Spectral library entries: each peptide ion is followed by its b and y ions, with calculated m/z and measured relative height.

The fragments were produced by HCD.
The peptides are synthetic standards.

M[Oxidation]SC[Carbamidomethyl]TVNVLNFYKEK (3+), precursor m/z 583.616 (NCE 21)
235.07	0.290 <b2>,
395.11	0.097 <b3>,
414.72	0.129 <y6++>,
471.26	0.226 <y7++>,
520.79	0.065 <y8++>,
567.31	0.129 <y4>,
577.81	0.387 <y9++>,
627.35	0.452 <y10++>,
677.87	0.548 <y11++>,
709.26	0.194 <b6>,
714.38	0.161 <y5>,
757.89	1.000 <y12++>,
801.40	0.645 <y13++>,
808.33	0.323 <b7>,
828.43	0.548 <y6>,
941.51	0.226 <y7>,
1154.62	0.032 <y9>

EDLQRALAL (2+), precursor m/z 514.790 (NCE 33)
132.10	1.000 <y1>,
203.14	0.900 <y2>,
245.08	0.320 <b2>,
316.22	0.020 <y3>,
321.66	0.040 <b5++>,
357.18	0.180 <b6++>,
358.16	0.020 <b3>,
392.76	0.020 <y7++>,
413.72	0.030 <b7++>,
543.36	0.370 <y5>,
642.32	0.180 <b5>,
671.42	0.570 <y6>,
713.36	0.570 <b6>,
784.50	0.430 <y7>,
826.44	0.650 <b7>,
897.48	0.420 <b8>,
899.53	0.140 <y8>

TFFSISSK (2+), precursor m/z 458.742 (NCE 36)
147.11	0.270 <y1>,
234.14	0.450 <y2>,
249.12	0.260 <b2>,
321.18	1.000 <y3>,
434.26	0.260 <y4>,
521.29	0.460 <y5>,
668.36	0.690 <y6>,
815.43	0.060 <y7>

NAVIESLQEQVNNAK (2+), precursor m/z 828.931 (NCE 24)
147.11	0.040 <y1>,
186.09	0.250 <b2>,
218.15	0.060 <y2>,
285.16	1.000 <b3>,
332.19	0.060 <y3>,
398.24	0.200 <b4>,
446.24	0.170 <y4>,
527.28	0.120 <b5>,
545.30	0.110 <y5>,
614.31	0.090 <b6>,
630.31	0.040 <y11++>,
673.36	0.100 <y6>,
686.86	0.150 <y12++>,
727.40	0.110 <b7>,
736.39	0.110 <y13++>,
802.41	0.220 <y7>,
855.46	0.030 <b8>,
930.46	0.360 <y8>,
984.50	0.040 <b9>,
1043.55	0.320 <y9>,
1112.56	0.030 <b10>,
1130.58	0.520 <y10>,
1211.63	0.040 <b11>,
1259.62	0.460 <y11>,
1372.71	0.510 <y12>,
1471.78	0.040 <y13>

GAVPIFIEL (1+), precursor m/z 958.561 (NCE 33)
129.07	0.036 <b2>,
132.10	0.073 <y1>,
228.13	0.873 <b3>,
325.19	1.000 <b4>,
374.23	0.182 <y3>,
438.27	0.364 <b5>,
521.30	0.200 <y4>,
585.34	0.455 <b6>,
698.42	0.109 <b7>,
731.43	0.455 <y6>,
827.47	0.055 <b8>,
830.50	0.018 <y7>

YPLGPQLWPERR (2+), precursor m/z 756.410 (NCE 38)
175.12	1.000 <y1>,
261.12	0.510 <b2>,
331.22	0.410 <y2>,
374.21	0.060 <b3>,
431.23	0.200 <b4>,
541.30	0.300 <y8++>,
557.32	0.200 <y4>,
569.81	0.420 <y9++>,
626.35	0.170 <y10++>,
656.34	0.050 <b6>,
674.88	0.800 <y11++>,
743.39	0.140 <y5>,
769.42	0.060 <b7>,
856.48	0.060 <y6>,
955.50	0.070 <b8>,
1081.59	0.090 <y8>,
1138.61	0.240 <y9>,
1181.60	0.030 <b10>,
1251.70	0.110 <y10>,
1337.70	0.080 <b11>,
1348.75	0.020 <y11>

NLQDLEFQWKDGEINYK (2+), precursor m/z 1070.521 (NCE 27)
147.11	0.160 <y1>,
228.13	0.360 <b2>,
310.18	0.560 <y2>,
356.19	0.300 <b3>,
424.22	0.740 <y3>,
471.22	0.520 <b4>,
537.30	0.380 <y4>,
584.30	0.280 <b5>,
713.35	0.350 <b6>,
714.35	0.170 <y11++>,
723.37	0.620 <y6>,
802.37	0.240 <b13++>,
835.41	0.430 <y13++>,
838.39	0.650 <y7>,
860.41	0.200 <b7>,
892.93	0.420 <y14++>,
915.94	0.080 <b15++>,
956.96	0.950 <y15++>,
966.49	0.540 <y8>,
988.47	0.220 <b8>,
997.47	0.170 <b16++>,
1013.50	0.320 <y16++>,
1152.57	0.840 <y9>,
1174.55	0.220 <b9>,
1280.63	0.480 <y10>,
1302.65	0.060 <b10>,
1417.67	0.360 <b11>,
1427.70	1.000 <y11>,
1556.74	0.590 <y12>,
1603.74	0.240 <b13>,
1669.82	0.190 <y13>,
1716.82	0.140 <b14>,
1784.85	0.280 <y14>

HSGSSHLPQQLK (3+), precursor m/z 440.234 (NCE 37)
147.11	0.344 <y1>,
225.10	0.570 <b2>,
260.20	0.151 <y2>,
282.12	0.129 <b3>,
297.12	0.764 <b6++>,
307.19	0.194 <y5++>,
353.67	0.247 <b7++>,
369.15	0.215 <b4>,
388.26	0.290 <y3>,
456.18	0.893 <b5>,
466.22	0.108 <b9++>,
516.31	0.129 <y4>,
591.32	0.011 <y11++>,
593.24	0.462 <b6>,
613.37	1.000 <y5>,
706.33	0.194 <b7>,
726.45	0.097 <y6>,
931.44	0.011 <b9>